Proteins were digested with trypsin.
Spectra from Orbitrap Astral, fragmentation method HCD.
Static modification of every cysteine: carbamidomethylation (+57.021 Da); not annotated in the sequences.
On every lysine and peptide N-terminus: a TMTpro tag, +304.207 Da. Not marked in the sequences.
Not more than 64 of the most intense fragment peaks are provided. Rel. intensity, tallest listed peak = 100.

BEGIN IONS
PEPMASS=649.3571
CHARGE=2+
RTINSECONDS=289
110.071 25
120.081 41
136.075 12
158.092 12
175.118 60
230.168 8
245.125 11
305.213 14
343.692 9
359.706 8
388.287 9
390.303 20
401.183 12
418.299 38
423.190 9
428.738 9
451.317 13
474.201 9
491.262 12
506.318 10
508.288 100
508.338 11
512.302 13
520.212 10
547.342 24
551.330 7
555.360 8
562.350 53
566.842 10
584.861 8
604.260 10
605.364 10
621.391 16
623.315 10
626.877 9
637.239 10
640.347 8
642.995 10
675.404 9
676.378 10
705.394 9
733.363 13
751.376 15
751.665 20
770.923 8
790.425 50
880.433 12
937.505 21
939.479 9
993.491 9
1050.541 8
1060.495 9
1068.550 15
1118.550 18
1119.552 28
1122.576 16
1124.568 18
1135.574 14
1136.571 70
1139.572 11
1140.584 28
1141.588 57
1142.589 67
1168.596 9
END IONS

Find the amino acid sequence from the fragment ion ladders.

The 2+ precursor ion, m/z 649.3571, has neutral mass 1296.700 Da.

y-ion ladder, read starting at the C-terminus, from H2O plus a proton (19.018):
y1 175.118: +156.100 = R
y ion 508.288: +333.170 = a stretch of undetermined residues
y ion 623.315: +115.027 = D
y ion 751.376: +128.061 = Q
y ion 880.433: +129.057 = E
Between the last y ion and the whole peptide (MH+): 417.27 = L/I with the terminal +304.21

The b-ion series, read from the N-terminus, with a start of 1.007 (one proton):
b1 418.299: +417.292 = L/I with the terminal +304.21
b2 547.342: +129.043 = E
b3 675.404: +128.062 = Q
b4 790.425: +115.021 = D
b5 937.505: +147.080 = F
Difference between MH+ less water and the last b ion: 342.19 = a gap consistent with R + W

Between the cleavages of b 937.505 and y 175.118, by the precursor mass: 186.09 = a gap consistent with W, or S + V

These singly charged ions give only part of the sequence: LEQDF<gap 186.09>R. Read L as L or I.

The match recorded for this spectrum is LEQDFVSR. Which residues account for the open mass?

186.09 Da is VS, whose residues add up to 186.100.
Peptide mass: 1296.700 Da (calculated).

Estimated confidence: 99%
Peak annotations:
175.118	y1+
508.288	y4+
623.315	y5+
751.376	y6+
880.433	y7+
418.299	b1+
547.342	b2+
675.404	b3+
790.425	b4+
937.505	b5+
158.092	y1-NH3+
245.125	y2-NH3+
491.262	y4-NH3+
733.363	y6-H2O+
390.303	a1+
640.347	parent-H2O++
120.081	Imm-F
305.213	intact tag